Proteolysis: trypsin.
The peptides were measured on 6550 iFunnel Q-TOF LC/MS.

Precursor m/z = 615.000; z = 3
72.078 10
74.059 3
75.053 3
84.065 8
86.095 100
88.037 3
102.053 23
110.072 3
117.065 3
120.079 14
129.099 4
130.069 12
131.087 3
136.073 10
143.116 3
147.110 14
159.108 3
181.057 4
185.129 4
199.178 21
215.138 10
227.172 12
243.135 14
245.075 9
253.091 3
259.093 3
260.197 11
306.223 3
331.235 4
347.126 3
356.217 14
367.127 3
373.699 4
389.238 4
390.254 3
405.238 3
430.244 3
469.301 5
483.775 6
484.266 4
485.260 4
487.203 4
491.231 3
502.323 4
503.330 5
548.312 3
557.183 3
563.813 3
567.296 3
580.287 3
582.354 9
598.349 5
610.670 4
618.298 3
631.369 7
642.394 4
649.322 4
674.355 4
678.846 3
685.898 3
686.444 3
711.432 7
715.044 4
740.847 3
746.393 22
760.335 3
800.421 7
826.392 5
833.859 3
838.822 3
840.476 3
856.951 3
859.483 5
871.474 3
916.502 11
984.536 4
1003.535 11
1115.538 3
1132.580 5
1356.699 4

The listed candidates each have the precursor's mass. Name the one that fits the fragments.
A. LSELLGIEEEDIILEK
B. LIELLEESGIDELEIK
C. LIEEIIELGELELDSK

It is B, LIELLEESGIDELEIK.

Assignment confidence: confident
Matched peaks: 147.11 is y1; 74.06 is y1^2; 260.20 is y2; 389.24 is y3; 502.32 is y4; 631.37 is y5; 746.39 is y6; 373.70 is y6^2; 859.48 is y7; 430.24 is y7^2; 916.50 is y8; 1003.54 is y9; 1132.58 is y10; 227.17 is b2; 356.22 is b3; 469.30 is b4; 711.43 is b6; 840.48 is b7; 984.54 is b9; 1115.54 is y10-NH3; 1356.70 is y12-H2O; 678.85 is y12-H2O^2; 856.95 is y15-NH3^2; 199.18 is a2; 215.14 is int IE-CO; 243.14 is int IE; 245.08 is int DE; 259.09 is int EE; 485.26 is int ELLE; 487.20 is int DELE; 86.10 is imm L/I